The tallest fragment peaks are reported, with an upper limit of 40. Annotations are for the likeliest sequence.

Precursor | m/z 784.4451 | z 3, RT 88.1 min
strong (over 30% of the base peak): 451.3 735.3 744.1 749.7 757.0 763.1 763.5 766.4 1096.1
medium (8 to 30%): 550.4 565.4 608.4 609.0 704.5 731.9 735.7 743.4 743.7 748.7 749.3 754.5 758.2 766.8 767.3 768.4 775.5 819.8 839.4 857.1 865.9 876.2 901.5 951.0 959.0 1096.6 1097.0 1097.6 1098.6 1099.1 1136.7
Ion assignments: y1 = 451.3; y2 = 550.4; y9^2 or b9-H2O^2 = 608.4; b12^2 = 757.0; y5 = 839.4; b14-H2O^2 = 857.1; b14^2 = 865.9; b15^2 = 901.5; b16^2 = 951.0; b8 = 1136.7
Interpretation: (tmtpro)-LLGWSFGAPAAHAM(ox)AVK(tmtpro) (90%)
Monoisotopic mass: 2350.3117 Da | Precursor mass error: +0.8 ppm | Share of listed intensity explained: 21% | Bonds covered: 5 of 16 | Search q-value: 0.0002 | Neutral mass: 2350.313 Da | Residues whose order the peaks leave open: L1-A8, P9-H12, A13-M14

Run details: The sample material stems from Streptomyces formicae. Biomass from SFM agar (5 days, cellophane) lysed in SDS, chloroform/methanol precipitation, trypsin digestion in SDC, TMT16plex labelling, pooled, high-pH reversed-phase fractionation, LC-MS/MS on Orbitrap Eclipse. Conditions of this sample: material: whole-cell biomass; medium: SFM agar; time: 5 days growth. The enzyme used for digestion was trypsin. Setup: Orbitrap Eclipse, CID. The fragment scans are low resolution (about ±0.5 m/z).